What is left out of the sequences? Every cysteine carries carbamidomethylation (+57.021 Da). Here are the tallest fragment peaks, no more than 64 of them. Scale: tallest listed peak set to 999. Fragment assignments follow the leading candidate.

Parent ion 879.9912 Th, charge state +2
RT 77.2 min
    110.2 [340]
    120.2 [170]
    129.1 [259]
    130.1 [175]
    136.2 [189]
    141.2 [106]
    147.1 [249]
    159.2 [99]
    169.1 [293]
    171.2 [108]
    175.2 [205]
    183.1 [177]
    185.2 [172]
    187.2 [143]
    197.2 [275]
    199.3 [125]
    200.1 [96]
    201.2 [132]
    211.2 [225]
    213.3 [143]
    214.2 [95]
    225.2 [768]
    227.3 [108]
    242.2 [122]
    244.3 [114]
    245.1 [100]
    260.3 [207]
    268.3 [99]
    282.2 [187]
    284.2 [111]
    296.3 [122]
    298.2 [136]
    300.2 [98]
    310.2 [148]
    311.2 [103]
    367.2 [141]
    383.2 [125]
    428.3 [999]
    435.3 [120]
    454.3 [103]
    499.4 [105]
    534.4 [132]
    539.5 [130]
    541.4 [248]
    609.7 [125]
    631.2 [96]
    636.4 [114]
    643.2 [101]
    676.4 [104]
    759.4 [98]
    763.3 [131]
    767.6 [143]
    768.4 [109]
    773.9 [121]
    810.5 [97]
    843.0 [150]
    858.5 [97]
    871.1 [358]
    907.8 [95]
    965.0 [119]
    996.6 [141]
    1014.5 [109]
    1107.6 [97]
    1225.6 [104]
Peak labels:
129.1: y1-H2O
147.1: y1
197.2: a2
225.2: b2
242.2: y2-H2O
260.3: y2
428.3: y4
435.3: b4
534.4: b5
541.4: y5
763.3: b7
810.5: y8
871.1: prec-H2O^2
996.6: y10
1225.6: y12
Candidate: HSPLVNN(deam)GEGLVLPALK
P(correct): 0.90
Other possibilities: HSPLVN(deam)NGEGLVLPALK (0.05)
The peaks do not settle the modification site.
PTMs: deamidation on N7
Elemental formula: C79H131N21O24
Monoisotopic mass: 1757.9676 Da
Precursor error: +0.1 ppm
Bonds covered: 9 of 16

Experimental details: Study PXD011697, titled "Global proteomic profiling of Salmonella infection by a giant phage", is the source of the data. The sample comes from Salmonella phage SPN3US. Conditions of this sample: material: cells; medium: M9CA medium with glucose. Proteins were cut into peptides with trypsin. The peptides were measured on Orbitrap Fusion Lumos. The fragment scans are low resolution (about ±0.5 m/z).